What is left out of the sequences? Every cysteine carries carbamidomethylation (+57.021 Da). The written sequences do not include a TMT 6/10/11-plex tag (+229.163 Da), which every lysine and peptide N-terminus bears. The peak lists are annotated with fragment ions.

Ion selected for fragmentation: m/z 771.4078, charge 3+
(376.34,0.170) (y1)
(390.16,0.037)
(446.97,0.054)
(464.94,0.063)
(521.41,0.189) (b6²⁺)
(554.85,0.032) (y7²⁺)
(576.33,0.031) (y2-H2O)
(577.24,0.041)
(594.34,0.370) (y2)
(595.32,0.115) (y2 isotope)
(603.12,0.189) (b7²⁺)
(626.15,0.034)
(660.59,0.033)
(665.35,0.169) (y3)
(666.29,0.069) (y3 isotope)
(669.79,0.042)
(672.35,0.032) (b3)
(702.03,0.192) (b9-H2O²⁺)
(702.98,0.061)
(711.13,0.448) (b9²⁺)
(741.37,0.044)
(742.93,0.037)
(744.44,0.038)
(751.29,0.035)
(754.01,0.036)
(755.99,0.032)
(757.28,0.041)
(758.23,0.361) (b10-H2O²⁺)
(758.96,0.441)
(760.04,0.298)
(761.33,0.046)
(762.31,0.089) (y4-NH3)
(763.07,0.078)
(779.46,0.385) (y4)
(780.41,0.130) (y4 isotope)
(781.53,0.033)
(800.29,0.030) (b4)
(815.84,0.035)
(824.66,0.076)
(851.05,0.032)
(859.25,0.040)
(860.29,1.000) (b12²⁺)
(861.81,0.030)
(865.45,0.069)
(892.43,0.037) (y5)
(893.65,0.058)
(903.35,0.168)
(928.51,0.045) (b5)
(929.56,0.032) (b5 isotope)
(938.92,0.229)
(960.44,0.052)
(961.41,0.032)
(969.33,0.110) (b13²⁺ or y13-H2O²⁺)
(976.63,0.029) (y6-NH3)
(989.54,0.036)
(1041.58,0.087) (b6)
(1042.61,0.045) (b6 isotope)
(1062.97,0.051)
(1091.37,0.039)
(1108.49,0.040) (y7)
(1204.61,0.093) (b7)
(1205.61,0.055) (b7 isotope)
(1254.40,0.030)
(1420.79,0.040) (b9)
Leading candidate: QQWQQLYDTLNAW[Dioxidation]K
Estimated probability: 0.90
Other contenders: none in contention
Mods: dioxidation on W13
Formula: C100[13C]8H160N24[15N]2O30
Theoretical neutral mass: 2311.2003 Da
Precursor mass error: +0.6 ppm
Bond coverage: 10 of 13

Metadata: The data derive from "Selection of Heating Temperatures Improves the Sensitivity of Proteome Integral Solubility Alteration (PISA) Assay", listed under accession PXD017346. Sampled organism(s): Homo sapiens. Conditions of this sample: material: cell line lysate. The digestion used trypsin. Instrument = Orbitrap Fusion; fragmentation = CID. MS2 resolution: low (0.5 m/z tolerance).